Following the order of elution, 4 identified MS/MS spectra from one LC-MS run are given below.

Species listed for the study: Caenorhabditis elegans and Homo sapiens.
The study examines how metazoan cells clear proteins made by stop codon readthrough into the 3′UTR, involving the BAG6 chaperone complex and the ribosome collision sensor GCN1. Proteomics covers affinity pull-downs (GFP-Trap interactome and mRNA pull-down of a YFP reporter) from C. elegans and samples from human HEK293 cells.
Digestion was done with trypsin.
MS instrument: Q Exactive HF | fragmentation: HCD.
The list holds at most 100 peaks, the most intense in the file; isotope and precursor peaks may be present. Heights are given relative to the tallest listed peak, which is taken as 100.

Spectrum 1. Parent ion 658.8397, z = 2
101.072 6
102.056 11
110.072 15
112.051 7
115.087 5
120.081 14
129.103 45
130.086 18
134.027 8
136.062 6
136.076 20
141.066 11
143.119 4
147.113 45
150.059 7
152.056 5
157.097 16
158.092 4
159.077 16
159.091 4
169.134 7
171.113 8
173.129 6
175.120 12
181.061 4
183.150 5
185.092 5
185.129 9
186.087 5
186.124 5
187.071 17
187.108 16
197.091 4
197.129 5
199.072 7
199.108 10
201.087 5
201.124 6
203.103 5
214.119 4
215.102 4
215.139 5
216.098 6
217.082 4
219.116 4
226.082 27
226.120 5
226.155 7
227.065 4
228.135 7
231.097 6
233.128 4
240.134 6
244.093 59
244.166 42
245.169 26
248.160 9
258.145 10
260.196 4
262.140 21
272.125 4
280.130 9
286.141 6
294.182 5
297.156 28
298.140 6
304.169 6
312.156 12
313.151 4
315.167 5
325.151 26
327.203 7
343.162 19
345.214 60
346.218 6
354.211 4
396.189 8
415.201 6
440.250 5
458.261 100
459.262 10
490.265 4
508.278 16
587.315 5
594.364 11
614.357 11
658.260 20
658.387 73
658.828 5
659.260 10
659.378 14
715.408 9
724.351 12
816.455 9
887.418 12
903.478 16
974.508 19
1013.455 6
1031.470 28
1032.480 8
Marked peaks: 102.06 = a1, 129.10 = y1-H2O, 130.09 = y1-NH3, 147.11 = y1, 216.10 = a2, 226.08 = b2-H2O, 227.07 = b2-NH3, 240.13 = internal VAS-H2O, 244.09 = b2, 258.15 = internal VAS, 262.14 = y2, 312.16 = internal PVD, 315.17 = a3, 325.15 = b3-H2O, 343.16 = b3, 396.19 = b4-H2O, 440.25 = y4-H2O, 458.26 = y4, 459.26 = y4 13C, 614.36 = y6, 903.48 = y9, 974.51 = y10
Top hit: ENVASTTGVPVDK (confidence 99%)
Protein: Poly(A) RNA polymerase gld-2 (gld-2, O17087); Species: Caenorhabditis elegans; Precursor neutral mass: 1315.665 Da; Residues the ladder does not order: E1-N2, S5-T7, G8-V9, P10-V11

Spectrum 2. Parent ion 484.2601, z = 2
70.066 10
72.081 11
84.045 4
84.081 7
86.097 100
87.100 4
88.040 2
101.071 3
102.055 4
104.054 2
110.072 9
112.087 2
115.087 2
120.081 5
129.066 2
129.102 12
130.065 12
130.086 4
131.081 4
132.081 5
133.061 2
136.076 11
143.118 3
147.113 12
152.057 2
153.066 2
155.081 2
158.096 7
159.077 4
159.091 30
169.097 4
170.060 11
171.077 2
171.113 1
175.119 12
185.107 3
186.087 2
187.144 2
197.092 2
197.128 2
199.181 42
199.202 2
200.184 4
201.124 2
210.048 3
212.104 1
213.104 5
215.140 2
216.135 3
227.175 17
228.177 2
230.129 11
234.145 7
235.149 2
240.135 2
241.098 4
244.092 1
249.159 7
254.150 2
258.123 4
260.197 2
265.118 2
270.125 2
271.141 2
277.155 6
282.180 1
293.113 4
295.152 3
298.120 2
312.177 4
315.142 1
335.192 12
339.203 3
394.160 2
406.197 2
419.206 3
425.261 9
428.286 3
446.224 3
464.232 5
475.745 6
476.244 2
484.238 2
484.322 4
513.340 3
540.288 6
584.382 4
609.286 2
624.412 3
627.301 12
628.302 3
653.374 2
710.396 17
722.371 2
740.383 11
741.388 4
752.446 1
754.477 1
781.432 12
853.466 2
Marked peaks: 86.10 = imm L/I, 87.10 = imm L/I 13C, 88.04 = imm D, 110.07 = imm H, 112.09 = imm R-NH3, 159.09 = imm W, 175.12 = y1, 230.13 = a2, 258.12 = b2, 295.15 = y2-NH3, 312.18 = y2, 315.14 = b3, 425.26 = y3, 475.75 = precursor-NH3++, 476.24 = precursor-NH3++ 13C, 540.29 = y4, 653.37 = y5, 710.40 = y6, 781.43 = y7
Top hit: WAGIDIHR (confidence 99%)
Protein: T-complex protein 1 subunit eta (cct-7, Q9TZS5); Species: Caenorhabditis elegans; Precursor neutral mass: 966.506 Da; Residues the ladder does not order: none

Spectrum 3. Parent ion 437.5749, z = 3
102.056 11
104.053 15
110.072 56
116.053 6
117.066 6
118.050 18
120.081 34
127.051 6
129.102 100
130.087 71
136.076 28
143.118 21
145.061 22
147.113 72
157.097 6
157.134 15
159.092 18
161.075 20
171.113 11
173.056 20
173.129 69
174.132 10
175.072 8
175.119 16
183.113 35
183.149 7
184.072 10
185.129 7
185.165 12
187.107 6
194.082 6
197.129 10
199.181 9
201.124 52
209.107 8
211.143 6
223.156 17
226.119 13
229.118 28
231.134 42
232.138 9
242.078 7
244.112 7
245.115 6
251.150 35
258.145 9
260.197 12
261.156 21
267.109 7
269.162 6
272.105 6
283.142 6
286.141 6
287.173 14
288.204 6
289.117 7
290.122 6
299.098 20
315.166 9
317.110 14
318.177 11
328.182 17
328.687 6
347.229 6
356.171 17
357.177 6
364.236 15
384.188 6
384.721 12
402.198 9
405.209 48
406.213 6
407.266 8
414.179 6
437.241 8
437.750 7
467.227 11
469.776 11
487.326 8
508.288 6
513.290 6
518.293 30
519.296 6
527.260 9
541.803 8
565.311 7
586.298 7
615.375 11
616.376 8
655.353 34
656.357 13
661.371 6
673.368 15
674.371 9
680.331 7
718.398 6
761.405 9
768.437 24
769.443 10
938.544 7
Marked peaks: 110.07 = imm H, 129.10 = y1-H2O, 130.09 = y1-NH3, 147.11 = y1, 201.12 = a2, 229.12 = b2, 258.15 = a3, 261.16 = y2, 286.14 = b3, 315.17 = internal GSGI, 317.11 = internal DGSG, 318.18 = y3, 328.18 = y6++, 328.69 = y6++ 13C, 364.24 = internal ILH, 384.72 = y7++, 405.21 = y4, 406.21 = y4 13C, 469.78 = y9++, 513.29 = y10++, 518.29 = y5, 519.30 = y5 13C, 541.80 = y11++, 655.35 = y6, 656.36 = y6 13C, 768.44 = y7, 769.44 = y7 13C, 938.54 = y9
Top hit: LDGSGILHISGNK (confidence 99%)
Protein: SHSP domain-containing protein (hsp-12.3, Q20164); Species: Caenorhabditis elegans; Precursor neutral mass: 1309.703 Da; Residues the ladder does not order: L1-D2, G5-I6

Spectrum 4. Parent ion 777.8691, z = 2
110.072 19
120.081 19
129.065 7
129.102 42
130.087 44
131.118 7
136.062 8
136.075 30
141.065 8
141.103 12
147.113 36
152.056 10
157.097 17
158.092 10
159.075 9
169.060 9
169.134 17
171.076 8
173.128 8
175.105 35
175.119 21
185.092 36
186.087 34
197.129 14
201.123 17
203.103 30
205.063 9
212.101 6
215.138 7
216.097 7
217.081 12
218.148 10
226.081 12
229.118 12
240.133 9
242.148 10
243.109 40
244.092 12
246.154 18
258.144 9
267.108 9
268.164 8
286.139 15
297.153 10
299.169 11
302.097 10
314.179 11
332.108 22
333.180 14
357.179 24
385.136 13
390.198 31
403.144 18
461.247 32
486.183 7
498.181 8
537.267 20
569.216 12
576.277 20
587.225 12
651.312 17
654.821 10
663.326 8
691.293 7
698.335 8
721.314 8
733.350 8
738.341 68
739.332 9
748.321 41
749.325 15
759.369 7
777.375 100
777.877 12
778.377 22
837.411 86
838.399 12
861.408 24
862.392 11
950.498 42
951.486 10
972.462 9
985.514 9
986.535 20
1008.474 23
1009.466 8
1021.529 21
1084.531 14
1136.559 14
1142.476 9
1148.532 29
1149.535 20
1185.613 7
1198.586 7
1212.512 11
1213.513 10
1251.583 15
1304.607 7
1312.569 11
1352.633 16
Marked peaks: 120.08 = imm F, 129.10 = y1-H2O, 130.09 = y1-NH3, 147.11 = y1, 185.09 = b2-H2O, 203.10 = b2, 226.08 = internal GGE-H2O, 244.09 = internal GGE, 258.14 = y2-H2O, 286.14 = b3-H2O, 302.10 = internal DDA, 332.11 = internal TDD, 333.18 = y3, 390.20 = y4, 403.14 = internal TDDA, 537.27 = y5, 587.23 = b6-H2O, 651.31 = y6, 721.31 = y7-NH3, 738.34 = y7, 837.41 = y8, 950.50 = y9, 1021.53 = y10, 1136.56 = y11, 1251.58 = y12, 1352.63 = y13
Top hit: TTTDDAIVSNFGGEK (confidence 99%)
Protein: Ubiquitin carboxyl-terminal hydrolase 7 (math-33, Q7JKC3); Species: Caenorhabditis elegans; Precursor neutral mass: 1553.724 Da; Residues the ladder does not order: G13-E14